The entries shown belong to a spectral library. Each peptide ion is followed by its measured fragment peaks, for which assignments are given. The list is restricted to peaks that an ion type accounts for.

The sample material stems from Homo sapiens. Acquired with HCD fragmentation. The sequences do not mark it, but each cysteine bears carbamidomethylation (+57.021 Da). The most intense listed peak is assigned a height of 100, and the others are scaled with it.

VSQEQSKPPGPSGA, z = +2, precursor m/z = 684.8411
• 129.066,1 y2-H2O
• 147.077,3 y2
• 159.113,4 a2
• 169.097,2 b2-H2O
• 185.092,2 internal-PS
• 187.108,4 b2
• 216.098,13 y3-H2O
• 216.134,2 internal-SK
• 230.114,2 internal-QE-CO
• 240.098,6 internal-QE-H2O
• 252.134,2 internal-PPG
• 258.109,8 internal-QE
• 297.156,10 b3-H2O
• 315.166,3 b3
• 326.182,2 internal-QSK-H2O
• 327.130,2 internal-SQE-H2O
• 331.161,7 y4
• 339.165,2 internal-PGPS
• 344.193,2 internal-QSK
• 345.141,8 internal-SQE
• 368.156,2 internal-QEQ-H2O
• 386.168,2 internal-QEQ
• 388.182,4 y5
• 416.215,1 a4
• 426.199,1 b4-H2O
• 436.219,3 internal-PPGPS
• 444.208,5 b4
• 454.237,2 y10-H2O^2
• 467.227,1 y6-H2O
• 473.200,2 internal-SQEQ
• 485.236,12 y6
• 564.281,2 y7-H2O
• 582.288,100 y7
• 710.384,13 y8
• 779.407,2 y9-H2O
• 797.415,18 y9
• 907.463,3 y10-H2O
• 908.449,9 y10-NH3
• 925.474,10 y10
• 1036.506,4 y11-H2O
• 1054.517,11 y11
• 1165.557,2 y12-NH3
Probability correct: 99%

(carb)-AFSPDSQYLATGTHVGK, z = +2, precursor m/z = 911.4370
• 120.081,71 imm. F
• 129.102,22 y1-H2O
• 136.076,20 imm. Y
• 147.113,20 y1
• 185.092,12 internal-SP
• 204.134,24 y2
• 213.087,33 internal-PD
• 216.098,12 internal-SQ
• 262.119,100 b2
• 282.109,17 internal-SPD-H2O
• 292.129,17 internal-QY
• 296.134,12 internal-GTH
• 300.120,44 internal-SPD
• 303.203,18 y3
• 321.157,10 a3
• 349.151,24 b3
• 428.177,41 internal-PDSQ
• 440.260,31 y4
• 581.304,11 y6-NH3
• 591.243,19 internal-PDSQY
• 598.332,23 y6
• 699.378,58 y7
• 704.330,15 internal-PDSQYL
• 770.416,73 y8
• 883.500,63 y9
• 1046.565,58 y10
• 1174.632,12 y11
• 1473.735,54 y14
Probability correct: 90%

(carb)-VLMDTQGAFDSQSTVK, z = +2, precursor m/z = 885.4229
• 129.102,9 y1-H2O
• 130.086,9 y1-NH3
• 143.081,54 b1
• 147.113,14 y1
• 212.104,5 internal-TQ-H2O
• 216.098,7 internal-SQ
• 217.082,13 internal-DT
• 217.137,24 internal-LM-CO
• 230.113,10 internal-TQ
• 245.132,14 internal-LM
• 246.181,14 y2
• 247.075,11 internal-MD
• 256.165,100 b2
• 257.125,5 internal-QGA
• 287.135,7 internal-TQG
• 303.130,6 internal-SQS
• 327.130,10 internal-DTQ-H2O
• 330.113,12 internal-MDT-H2O
• 334.140,6 internal-AFD
• 345.141,7 internal-DTQ
• 347.230,10 y3
• 348.123,12 internal-MDT
• 360.158,33 internal-LMD
• 387.207,11 b3
• 391.162,8 internal-GAFD
• 416.249,5 y4-H2O
• 434.260,30 y4
• 461.208,11 internal-LMDT
• 476.184,6 internal-MDTQ
• 502.237,5 b4
• 562.321,12 y5
• 575.281,5 y11-H2O^2
• 631.343,7 y6-H2O
• 649.350,37 y6
• 764.379,29 y7
• 911.446,41 y8
• 982.484,22 y9
• 1039.504,94 y10
• 1149.561,9 y11-H2O
• 1150.536,21 y11-NH3
• 1268.609,20 y12
• 1383.635,30 y13
Probability correct: 99%

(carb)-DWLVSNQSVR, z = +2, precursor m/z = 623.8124
• 159.092,100 imm. W
• 175.119,15 y1
• 257.161,2 y2-NH3
• 272.176,8 internal-WL-CO
• 274.187,5 y2
• 300.170,5 internal-WL
• 317.124,4 a2
• 327.109,24 b2-H2O
• 330.141,2 internal-SNQ
• 344.193,2 y3-NH3
• 345.119,62 b2
• 361.220,7 y3
• 417.172,2 internal-SNQS
• 430.209,2 a3
• 458.203,15 b3
• 472.250,4 y4-NH3
• 489.276,5 y4
• 586.296,4 y5-NH3
• 603.322,13 y5
• 672.344,3 y6-H2O
• 673.325,6 y6-NH3
• 690.353,94 y6
• 771.411,5 y7-H2O
• 772.395,6 y7-NH3
• 789.422,88 y7
• 884.502,3 y8-H2O
• 885.481,3 y8-NH3
• 902.506,27 y8
Probability correct: 99%